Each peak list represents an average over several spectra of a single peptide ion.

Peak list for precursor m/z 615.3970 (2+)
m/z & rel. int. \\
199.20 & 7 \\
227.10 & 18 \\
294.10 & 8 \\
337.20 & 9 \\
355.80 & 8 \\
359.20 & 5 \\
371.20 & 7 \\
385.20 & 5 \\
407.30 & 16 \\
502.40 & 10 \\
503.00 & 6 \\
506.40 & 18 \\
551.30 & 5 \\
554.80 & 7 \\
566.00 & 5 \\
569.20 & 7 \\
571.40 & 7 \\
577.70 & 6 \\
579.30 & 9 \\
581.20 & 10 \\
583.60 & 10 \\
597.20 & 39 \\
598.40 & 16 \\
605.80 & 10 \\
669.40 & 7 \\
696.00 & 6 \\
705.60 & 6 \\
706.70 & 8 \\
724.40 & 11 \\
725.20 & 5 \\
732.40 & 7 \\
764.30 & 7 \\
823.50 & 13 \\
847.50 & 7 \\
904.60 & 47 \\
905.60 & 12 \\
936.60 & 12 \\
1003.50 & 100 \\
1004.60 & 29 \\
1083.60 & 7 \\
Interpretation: LLVGDLLVLFK, probability 0.99
Calculated mass: 1228.7795 Da; Matched intensity: 60%; Bond coverage: 8 of 10; Source protein: ENTH domain-containing protein C19F8.03c (SPBC19F8.03c, O60167); Protein positions: 184-194
Matched peaks:
- 199.20: a2
- 227.10: b2
- 294.10: y2
- 407.30: y3
- 502.40: y9^2+
- 506.40: y4
- 724.40: b7
- 732.40: y6
- 823.50: b8
- 847.50: y7
- 904.60: y8
- 905.60: y8 iso1
- 936.60: b9
- 1003.50: y9
- 1004.60: y9 iso1
- 1083.60: b10

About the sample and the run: Taxon: Schizosaccharomyces pombe. Tandem mass spectra were obtained by CID. Expect fragment mass errors of up to 0.5 m/z.